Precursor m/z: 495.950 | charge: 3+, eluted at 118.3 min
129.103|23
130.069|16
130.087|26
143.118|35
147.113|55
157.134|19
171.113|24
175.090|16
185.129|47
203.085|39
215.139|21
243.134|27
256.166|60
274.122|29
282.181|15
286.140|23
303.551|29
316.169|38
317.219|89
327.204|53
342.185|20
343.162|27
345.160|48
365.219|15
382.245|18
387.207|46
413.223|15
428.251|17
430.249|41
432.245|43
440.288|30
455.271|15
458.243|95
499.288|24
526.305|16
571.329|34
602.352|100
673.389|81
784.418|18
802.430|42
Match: MALAAILEAGLDGIK (very strong)
Molecular formula: C66H116N16O20S
Bond coverage: 11 of 14
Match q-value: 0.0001
Order taken from the database: M1-A2, G10-L11, G13-I14
Peaks accounted for: 147.113 = y1 | 317.219 = y3 | 432.245 = y4 | 602.352 = y6 | 673.389 = y7 | 802.430 = y8 | 203.085 = b2 | 316.169 = b3 | 387.207 = b4 | 458.243 = b5 | 571.329 = b6 | 129.103 = y1-H2O | 130.087 = y1-NH3 | 784.418 = y8-H2O | 175.090 = a2 | 430.249 = a5 | 143.118 = internal GL-CO | 157.134 = internal AL-CO | 171.113 = internal GL | 185.129 = internal AL | 215.139 = internal LE-CO | 243.134 = internal LE | 256.166 = internal ALA | 286.140 = internal GLD | 327.204 = internal ALAA | 343.162 = internal GLDG

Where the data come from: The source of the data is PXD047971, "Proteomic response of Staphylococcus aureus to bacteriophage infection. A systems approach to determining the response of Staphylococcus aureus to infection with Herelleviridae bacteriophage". The sample material stems from Staphylococcus aureus. Recorded for this sample: strain: SA191REV (sequence type 239); material: cells; medium: LB. The sample was digested using trypsin. The instrument in this experiment was Q Exactive HF.